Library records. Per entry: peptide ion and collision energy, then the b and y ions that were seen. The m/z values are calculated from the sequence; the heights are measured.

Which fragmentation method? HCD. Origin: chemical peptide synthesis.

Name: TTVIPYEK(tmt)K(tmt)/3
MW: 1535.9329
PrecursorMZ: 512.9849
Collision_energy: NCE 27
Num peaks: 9
203.10 3 b2+
302.17 9 b3+
376.28 2 y1+
415.26 3 b4+
431.79 1 y3++
512.31 19 b5+
561.85 100 y5++
618.39 12 y6++
667.93 8 y7++

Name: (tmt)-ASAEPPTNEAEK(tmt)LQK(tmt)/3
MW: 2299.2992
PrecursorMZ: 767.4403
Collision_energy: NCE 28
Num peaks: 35
301.21 27 b1+
376.28 24 y1+
388.24 24 b2+
459.28 32 b3+
487.84 15 y4++
504.33 20 y2+
552.36 6 y5++
587.88 15 y6++
588.32 100 b4+
617.42 17 y3+
652.40 4 y7++
685.37 10 b5+
709.42 4 y8++
759.95 3 y9++
808.47 13 y10++
842.45 9 b12++
857.00 61 y11++
883.47 3 b7+
898.99 4 b13++
921.52 3 y12++
957.04 2 y13++
963.02 3 b14++
974.68 6 y4+
997.52 3 b8+
1000.56 5 y14++
1103.72 4 y5+
1126.56 4 b9+
1174.76 4 y6+
1197.59 1 b10+
1303.80 2 y7+
1326.64 3 b11+
1417.84 2 y8+
1518.89 2 y9+
1615.94 3 y10+
1712.99 3 y11+

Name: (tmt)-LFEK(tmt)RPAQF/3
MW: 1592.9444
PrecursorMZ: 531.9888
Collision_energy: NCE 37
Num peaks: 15
166.09 43 y1+
294.14 12 y2+
343.25 62 b1+
462.23 19 y4+
488.30 98 y6++
488.82 93 b4++
490.32 69 b2+
552.82 19 y7++
566.87 17 b5++
618.34 14 y5+
619.37 100 b3+
626.36 76 y8++
650.91 29 b7++
975.59 10 y6+
1251.70 7 y8+

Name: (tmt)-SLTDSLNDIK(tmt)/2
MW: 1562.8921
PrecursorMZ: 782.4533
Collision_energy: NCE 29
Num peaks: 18
317.20 16 b1+
376.28 37 y1+
430.29 18 b2+
489.36 100 y2+
531.33 11 b3+
604.39 8 y3+
646.36 79 b4+
718.43 11 y4+
733.39 10 b5+
831.51 5 y5+
846.48 11 b6+
918.55 62 y6+
960.52 7 b7+
1033.57 10 y7+
1075.55 82 b8+
1134.62 15 y8+
1188.63 16 b9+
1247.70 7 y9+